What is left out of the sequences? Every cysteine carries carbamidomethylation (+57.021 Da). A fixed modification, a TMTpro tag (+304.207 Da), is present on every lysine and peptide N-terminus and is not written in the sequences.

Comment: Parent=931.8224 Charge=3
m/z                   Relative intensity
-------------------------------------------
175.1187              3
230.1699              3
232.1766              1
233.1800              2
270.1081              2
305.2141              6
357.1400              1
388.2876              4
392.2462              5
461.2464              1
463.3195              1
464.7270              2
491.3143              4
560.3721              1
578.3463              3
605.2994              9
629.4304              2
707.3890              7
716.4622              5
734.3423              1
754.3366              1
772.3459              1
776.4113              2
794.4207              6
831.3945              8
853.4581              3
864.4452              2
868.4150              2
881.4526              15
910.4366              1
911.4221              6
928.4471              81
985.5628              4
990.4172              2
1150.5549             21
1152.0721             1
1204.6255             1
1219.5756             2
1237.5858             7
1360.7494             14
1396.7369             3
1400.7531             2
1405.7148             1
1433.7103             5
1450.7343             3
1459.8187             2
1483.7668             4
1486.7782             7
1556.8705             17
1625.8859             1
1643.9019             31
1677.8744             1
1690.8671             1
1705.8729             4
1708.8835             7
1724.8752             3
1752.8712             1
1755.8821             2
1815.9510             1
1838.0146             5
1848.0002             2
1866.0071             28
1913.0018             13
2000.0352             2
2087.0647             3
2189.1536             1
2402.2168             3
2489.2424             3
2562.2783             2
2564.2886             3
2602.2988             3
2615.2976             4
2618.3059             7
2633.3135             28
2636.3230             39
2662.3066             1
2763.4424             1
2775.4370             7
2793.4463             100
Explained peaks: {"175.1187": "y1 +R", "461.2464": "y5", "605.2994": "y7 +GS", "734.3423": "y8 +E", "831.3945": "y9 +P", "928.4471": "y10 +P", "464.7270": "y10²⁺", "1360.7494": "y11 +K", "1459.8187": "y12 +V", "1556.8705": "y13 +P", "1643.9019": "y14 +S", "1815.9510": "y16 +GD", "1913.0018": "y17 +P", "2000.0352": "y18 +S", "2087.0647": "y19 +S", "1152.0721": "y21²⁺ +SE", "2402.2168": "y22 +V", "392.2462": "b1 +S", "491.3143": "b2 +V", "578.3463": "b3 +S", "707.3890": "b4 +E", "794.4207": "b5 +S", "881.4526": "b6 +S", "1150.5549": "b9 +PGD", "1237.5858": "b10 +S", "1433.7103": "b12 +PV", "1866.0071": "b13 +K", "2189.1536": "b16 +PPE", "910.4366": "y10-H2O", "911.4221": "y10-NH3", "1625.8859": "y14-H2O", "776.4113": "b5-H2O", "1219.5756": "b10-H2O", "1848.0002": "b13-H2O", "2602.2988": "b22-NH3", "463.3195": "a2", "853.4581": "a6", "1405.7148": "a12", "1838.0146": "a13", "2793.4463": "parent", "270.1081": "internal PGD", "357.1400": "internal SPGD", "629.4304": "internal PVK", "716.4622": "internal SPVK", "305.2141": "intact tag"}
Best match: SVSESSPGDSPVKPPEGSSGAAR [confident]
Formula: C105[13C]14H195N29[15N]4O43 | Theoretical neutral mass: 2792.4438 Da | Share of listed intensity explained: 73% | Cleavages seen: 17 of 22 | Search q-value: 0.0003 | Protein: Caskin-1 (Caskin1, Q8VHK2) | Organism: Rattus norvegicus | Measured neutral mass: 2792.445 Da | Order taken from the database: G8-D9, G17-S18, S19-A22

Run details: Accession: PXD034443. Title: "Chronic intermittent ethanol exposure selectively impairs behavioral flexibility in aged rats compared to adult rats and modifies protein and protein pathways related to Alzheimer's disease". Organism: Rattus norvegicus. Conditions of this sample: material: hippocampus; time: aged (70 weeks old at start); tmt mix: ethanol gavage and water gavage rats; fraction: 18. enzyme=trypsin. Data acquired on Q Exactive HF.